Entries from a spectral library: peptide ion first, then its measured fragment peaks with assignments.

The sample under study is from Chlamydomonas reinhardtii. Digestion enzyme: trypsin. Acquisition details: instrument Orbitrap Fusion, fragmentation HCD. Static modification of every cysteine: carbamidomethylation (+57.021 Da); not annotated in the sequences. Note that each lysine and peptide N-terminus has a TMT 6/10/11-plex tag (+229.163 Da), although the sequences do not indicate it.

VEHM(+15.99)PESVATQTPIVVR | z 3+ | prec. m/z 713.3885
110.071	10 imm. H
173.469	19
175.119	20 y1+
227.103	13 internal PE
230.171	48 tag ion
245.096	12 internal M(+15.99)P
248.180	10
284.178	8
296.124	13 internal PES-H2O
298.174	46 b3++
314.135	12 internal PES
328.222	9
329.239	8 b1+
359.212	14
360.218	23
371.691	43 b4++
376.276	35
433.297	15
438.742	10
452.740	21
458.282	26 b2+
470.743	14
473.258	12
475.343	21
484.739	23 b6++
487.252	17
519.250	29 b7-H2O++
528.255	30 b7++
536.787	9
563.792	12
568.786	16 b8-H2O++
583.394	43 y5+
586.341	16
595.341	49 b3+
622.833	10
641.833	9
655.438	13
659.853	75
678.383	33 b4-CH4SO+
684.451	29
692.053	17 prec-CH4SO+++
701.367	99
703.894	28
704.872	14
707.385	13 prec-H2O+++
724.421	100
742.376	49 b4+
812.501	31 y7+
839.448	28
913.551	54 y8+
945.427	17
984.585	81 y9+
991.500	12 b7-CH4SO+
1005.462	9
1066.572	18
1067.549	12
1083.650	23 y10+
1170.681	44 y11+
1171.701	19
1195.604	12
1249.632	10
1267.660	73
1270.659	41
1396.790	32 y13+
Estimated confidence: almost certain